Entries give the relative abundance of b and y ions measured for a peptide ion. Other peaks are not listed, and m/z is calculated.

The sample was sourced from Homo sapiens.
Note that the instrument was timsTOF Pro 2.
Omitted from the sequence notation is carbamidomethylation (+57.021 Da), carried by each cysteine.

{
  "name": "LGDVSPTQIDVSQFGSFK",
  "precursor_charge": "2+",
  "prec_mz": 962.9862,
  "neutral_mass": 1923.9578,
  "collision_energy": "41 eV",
  "ms2": {"286.140": [677, "b3"], "294.181": [749, "y2"], "381.213": [989, "y3"], "385.208": [864, "b4"], "438.235": [500, "y4"], "472.240": [937, "b5"], "569.293": [500, "b6"], "585.303": [208, "y5"], "670.341": [562, "b7"], "713.362": [697, "y6"], "798.399": [999, "b8"], "800.394": [718, "y7"], "899.462": [229, "y8"], "911.483": [635, "b9"], "1014.489": [427, "y9"], "1026.510": [229, "b10"], "1125.579": [94, "b11"], "1127.573": [291, "y10"], "1255.632": [635, "y11"], "1340.669": [385, "b13"], "1356.679": [291, "y12"], "1453.732": [739, "y13"], "1540.764": [104, "y14"]}
}

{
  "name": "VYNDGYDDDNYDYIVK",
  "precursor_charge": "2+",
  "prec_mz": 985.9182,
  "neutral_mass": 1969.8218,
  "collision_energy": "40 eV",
  "ms2": {"246.181": [622, "y2"], "263.139": [405, "b2"], "359.265": [376, "y3"], "377.182": [478, "b3"], "492.209": [999, "b4"], "522.329": [333, "y4"], "637.356": [528, "y5"], "712.294": [456, "b6"], "800.419": [304, "y6"], "827.321": [181, "b7"], "1029.489": [514, "y8"], "1057.375": [449, "b9"], "1144.516": [217, "y9"], "1259.543": [369, "y10"], "1479.627": [319, "y12"], "1594.654": [232, "y13"]}
}

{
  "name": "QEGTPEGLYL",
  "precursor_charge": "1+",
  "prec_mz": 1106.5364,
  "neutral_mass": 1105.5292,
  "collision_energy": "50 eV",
  "ms2": {"416.178": [517, "b4"], "642.273": [779, "b6"], "691.366": [999, "y6"], "699.294": [289, "b7"], "792.414": [207, "y7"], "812.378": [448, "b8"], "849.435": [234, "y8"], "975.442": [303, "b9"]}
}